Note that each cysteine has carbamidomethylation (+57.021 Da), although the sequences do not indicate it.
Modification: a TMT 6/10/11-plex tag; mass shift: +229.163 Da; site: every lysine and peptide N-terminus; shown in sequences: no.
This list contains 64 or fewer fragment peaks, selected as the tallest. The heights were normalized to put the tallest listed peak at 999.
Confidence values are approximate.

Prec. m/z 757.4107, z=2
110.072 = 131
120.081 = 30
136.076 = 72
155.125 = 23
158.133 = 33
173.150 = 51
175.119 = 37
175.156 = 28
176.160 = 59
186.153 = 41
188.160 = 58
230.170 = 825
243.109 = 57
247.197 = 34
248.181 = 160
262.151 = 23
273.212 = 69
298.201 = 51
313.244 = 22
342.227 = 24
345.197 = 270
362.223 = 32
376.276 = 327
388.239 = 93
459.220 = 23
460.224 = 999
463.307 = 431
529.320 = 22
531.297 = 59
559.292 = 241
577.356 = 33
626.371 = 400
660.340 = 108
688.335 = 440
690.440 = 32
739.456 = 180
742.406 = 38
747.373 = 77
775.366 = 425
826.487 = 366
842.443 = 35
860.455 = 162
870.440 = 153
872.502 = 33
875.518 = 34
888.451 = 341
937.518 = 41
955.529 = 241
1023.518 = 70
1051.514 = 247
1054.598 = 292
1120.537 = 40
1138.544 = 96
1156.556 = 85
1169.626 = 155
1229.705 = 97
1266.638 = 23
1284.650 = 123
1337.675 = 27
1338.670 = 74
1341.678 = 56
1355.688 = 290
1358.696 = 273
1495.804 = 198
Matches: {"DDVESLYSK": "99%"}
Molecular formula: C61[13C]8H110N12[15N]2O23; Theoretical neutral mass: 1512.8077 Da; Mass error: -0.6 ppm; Explained intensity: 73%; Bonds covered: 8 of 8; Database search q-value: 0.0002; Precursor neutral mass: 1512.807 Da; Residues whose order the peaks leave open: none
Annotated peaks: y1 376.276 | y2 463.307 | y3 626.371 | y4 739.456 | y5 826.487 | y6 955.529 | y7 1054.598 | y8 1169.626 | b1 345.197 | b2 460.224 | b3 559.292 | b4 688.335 | b5 775.366 | b6 888.451 | b7 1051.514 | b8 1138.544 | y6-H2O 937.518 | b6-H2O 870.440 | b8-H2O 1120.537 | a3 531.297 | a4 660.340 | a5 747.373 | a6 860.455 | a7 1023.518 | Y immonium 136.076 | intact tag 230.170

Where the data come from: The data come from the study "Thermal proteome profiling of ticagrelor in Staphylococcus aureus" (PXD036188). The origin of the sample is Staphylococcus aureus. Experimental condition: tmt mix: ticagrelor doses and temperatures (2D thermal proteome profiling). Proteolysis: trypsin. The peptides were measured on Q Exactive.